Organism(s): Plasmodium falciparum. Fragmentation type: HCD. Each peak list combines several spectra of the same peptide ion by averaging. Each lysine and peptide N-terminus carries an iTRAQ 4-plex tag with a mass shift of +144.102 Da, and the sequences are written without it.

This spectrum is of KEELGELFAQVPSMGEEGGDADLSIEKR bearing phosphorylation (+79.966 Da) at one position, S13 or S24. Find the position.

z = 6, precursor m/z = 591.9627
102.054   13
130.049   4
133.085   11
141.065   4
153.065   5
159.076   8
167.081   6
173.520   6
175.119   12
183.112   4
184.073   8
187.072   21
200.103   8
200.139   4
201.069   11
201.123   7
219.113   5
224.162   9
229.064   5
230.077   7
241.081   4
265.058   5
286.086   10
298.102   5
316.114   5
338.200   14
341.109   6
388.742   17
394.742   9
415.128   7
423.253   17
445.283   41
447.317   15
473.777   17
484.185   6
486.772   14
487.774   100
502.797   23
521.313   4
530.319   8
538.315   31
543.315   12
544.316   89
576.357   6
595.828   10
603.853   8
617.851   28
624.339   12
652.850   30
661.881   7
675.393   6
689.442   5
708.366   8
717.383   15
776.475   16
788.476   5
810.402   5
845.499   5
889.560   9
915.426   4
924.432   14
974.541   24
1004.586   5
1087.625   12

Position of the modification: S13. Written out: KEELGELFAQVPS[+79.9663]MGEEGGDADLSIEKR. A modification at S13 accounts for y6^2 at 445.283, y8^2 at 538.315 and y11^2 at 652.850, whereas one at S24 does not.

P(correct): 0.98
Marked peaks: 102.054: imm(E); 159.076: int GE-CO; 175.119: y1; 183.112: int LS-H2O; 187.072: int GE; 200.103: int AQ; 201.123: int LS; 219.113: int FA; 224.162: y2^2; 230.077: int GGD; 265.058: int PS[+79.9663]; 298.102: int GEE-H2O; 316.114: int GEE; 338.200: b3^2; 388.742: y5^2; 394.742: b4^2; 423.253: b5^2; 445.283: y6^2; 447.317: y2; 487.774: b6^2; 502.797: y7^2; 538.315: y8^2; 544.316: b7^2; 576.357: y3; 595.828: y9^2; 617.851: b8^2; 624.339: y10^2; 652.850: y11^2; 675.393: b3; 689.442: y4; 776.475: y5; 788.476: b4; 810.402: y14^2; 845.499: b5; 889.560: y6; 974.541: b6; 1004.586: y7; 1087.625: b7